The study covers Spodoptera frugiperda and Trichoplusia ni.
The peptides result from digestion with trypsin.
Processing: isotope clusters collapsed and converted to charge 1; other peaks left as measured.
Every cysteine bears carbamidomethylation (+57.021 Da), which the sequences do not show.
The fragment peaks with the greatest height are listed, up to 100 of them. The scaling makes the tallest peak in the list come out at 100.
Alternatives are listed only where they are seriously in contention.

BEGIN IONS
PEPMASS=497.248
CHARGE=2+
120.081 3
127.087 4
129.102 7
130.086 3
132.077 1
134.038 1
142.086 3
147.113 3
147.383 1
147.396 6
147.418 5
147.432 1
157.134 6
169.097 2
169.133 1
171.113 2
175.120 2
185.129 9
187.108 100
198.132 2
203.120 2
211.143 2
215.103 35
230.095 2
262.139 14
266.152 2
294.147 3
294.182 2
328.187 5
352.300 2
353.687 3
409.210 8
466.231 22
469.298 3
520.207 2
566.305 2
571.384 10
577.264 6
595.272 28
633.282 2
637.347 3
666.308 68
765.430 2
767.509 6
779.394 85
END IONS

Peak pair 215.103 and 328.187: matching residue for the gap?
The gap equals 113.084 and corresponds to leucine or isoleucine (L/I), which has a residue mass of 113.084.

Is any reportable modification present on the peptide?
Modifications to report: none.

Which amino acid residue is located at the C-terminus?
Lysine (K)

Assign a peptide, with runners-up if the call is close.
DVLAEGFDK
ID confidence: 99%

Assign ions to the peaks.
imm F 120.08, y_1-H2O 129.10, y_1-NH3 130.09, y_1 147.11, internal-LA-CO 157.13, internal-LA 185.13, a_2 187.11, b_2 215.10, y_2 262.14, b_3 328.19, y_3 409.21, y_4 466.23, y_5-H2O 577.26, y_5 595.27, y_6 666.31, y_7 779.39

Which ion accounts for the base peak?
Assignment for m/z 187.108: a_2, i.e. the first 2 residues (DV), charge 1+, minus CO.